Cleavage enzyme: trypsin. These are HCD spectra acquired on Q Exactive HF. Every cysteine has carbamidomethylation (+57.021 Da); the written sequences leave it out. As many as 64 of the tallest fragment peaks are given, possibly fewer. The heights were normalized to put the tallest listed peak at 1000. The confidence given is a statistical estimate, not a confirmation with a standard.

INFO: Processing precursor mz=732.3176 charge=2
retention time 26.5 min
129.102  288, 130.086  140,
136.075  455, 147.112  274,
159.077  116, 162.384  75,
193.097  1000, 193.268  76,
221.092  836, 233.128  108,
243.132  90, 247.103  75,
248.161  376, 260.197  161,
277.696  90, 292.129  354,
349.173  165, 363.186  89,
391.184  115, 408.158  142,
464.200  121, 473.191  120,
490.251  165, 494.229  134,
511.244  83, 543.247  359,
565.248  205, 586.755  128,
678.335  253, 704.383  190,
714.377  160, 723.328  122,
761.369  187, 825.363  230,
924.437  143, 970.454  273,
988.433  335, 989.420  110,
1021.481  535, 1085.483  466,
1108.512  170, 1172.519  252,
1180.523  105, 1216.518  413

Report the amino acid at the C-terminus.
K, lysine.

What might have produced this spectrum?
GYASPYM(+15.99)ITDSDK
Conf.: very likely, 90%

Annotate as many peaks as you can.
129.102 (y1-18) | 130.086 (y1-17) | 136.075 (immonium Y) | 147.112 (y1) | 159.077 (int. AS) | 193.097 (a2) | 221.092 (b2) | 292.129 (b3) | 349.173 (y3) | 408.158 (int. PYM(+15.99)) | 464.200 (y4) | 511.244 (y9-64^2) | 543.247 (y9^2) | 565.248 (y5) | 586.755 (y10^2) | 678.335 (y6) | 761.369 (y7-64) | 825.363 (y7) | 924.437 (y8-64) | 988.433 (y8) | 1021.481 (y9-64) | 1085.483 (y9) | 1108.512 (y10-64) | 1172.519 (y10)